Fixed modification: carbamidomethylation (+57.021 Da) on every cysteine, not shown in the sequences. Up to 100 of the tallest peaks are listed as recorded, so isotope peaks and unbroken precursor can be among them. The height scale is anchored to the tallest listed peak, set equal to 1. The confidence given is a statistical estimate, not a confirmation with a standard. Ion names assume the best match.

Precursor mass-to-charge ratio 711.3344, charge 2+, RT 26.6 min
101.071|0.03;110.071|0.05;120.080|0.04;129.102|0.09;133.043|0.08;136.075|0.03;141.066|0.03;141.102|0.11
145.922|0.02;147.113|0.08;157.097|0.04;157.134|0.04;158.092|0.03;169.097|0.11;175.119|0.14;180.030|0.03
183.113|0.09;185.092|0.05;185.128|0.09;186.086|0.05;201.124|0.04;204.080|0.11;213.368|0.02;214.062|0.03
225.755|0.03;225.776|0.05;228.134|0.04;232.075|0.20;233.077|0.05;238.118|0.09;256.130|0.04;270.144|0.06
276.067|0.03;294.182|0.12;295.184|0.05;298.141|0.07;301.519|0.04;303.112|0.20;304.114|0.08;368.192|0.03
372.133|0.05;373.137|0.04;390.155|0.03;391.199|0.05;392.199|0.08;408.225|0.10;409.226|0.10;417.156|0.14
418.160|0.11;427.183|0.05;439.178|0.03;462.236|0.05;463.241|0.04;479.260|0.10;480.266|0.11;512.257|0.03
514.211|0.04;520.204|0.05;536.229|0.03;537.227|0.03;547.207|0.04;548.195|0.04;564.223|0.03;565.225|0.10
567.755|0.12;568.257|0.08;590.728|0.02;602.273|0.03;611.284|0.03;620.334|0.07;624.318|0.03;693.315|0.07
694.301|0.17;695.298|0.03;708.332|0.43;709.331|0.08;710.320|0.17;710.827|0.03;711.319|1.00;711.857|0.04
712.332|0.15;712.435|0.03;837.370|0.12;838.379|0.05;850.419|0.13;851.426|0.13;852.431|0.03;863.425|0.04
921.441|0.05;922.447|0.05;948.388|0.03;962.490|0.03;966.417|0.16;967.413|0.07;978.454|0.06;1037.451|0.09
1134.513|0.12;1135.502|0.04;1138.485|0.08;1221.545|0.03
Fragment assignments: {"175.119": "y_1 +R", "391.199": "y_3 +SE", "611.284": "y_5 +YG", "708.332": "y_6 +P", "837.370": "y_7 +E", "966.417": "y_8 +E", "1037.451": "y_9 +A", "1134.513": "y_10 +P", "567.755": "y_10^2+", "1221.545": "y_11 +S", "201.124": "b_2 +LS", "158.092": "y_1-NH3", "948.388": "y_8-H2O", "602.273": "y_11-H2O^2+", "183.113": "b_2-H2O", "270.144": "b_3-H2O", "238.118": "internal SPA-H2O", "256.130": "internal SPA", "298.141": "internal PAE", "427.183": "internal PAEE", "136.075": "immonium Y", "568.257": "y_10^2+ 13C", "709.331": "y_6 13C", "838.379": "y_7 13C", "967.413": "y_8 13C"}
Ranking: {"LSSPAEEPYGSER": 0.99}
Precursor mass error: +5.1 ppm
Cleavages seen: 9 of 12
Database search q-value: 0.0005
Protein's organism: Streptomyces peucetius
Measured neutral mass: 1420.654 Da
Residues whose order the peaks leave open: L1-S2, Y9-G10, S11-E12

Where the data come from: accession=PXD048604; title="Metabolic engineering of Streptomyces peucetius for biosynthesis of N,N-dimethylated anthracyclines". Sample organism: Streptomyces peucetius subsp. caesius. Cleavage enzyme: trypsin. The fragmentation method was HCD, and the measurements were made on Q Exactive HF.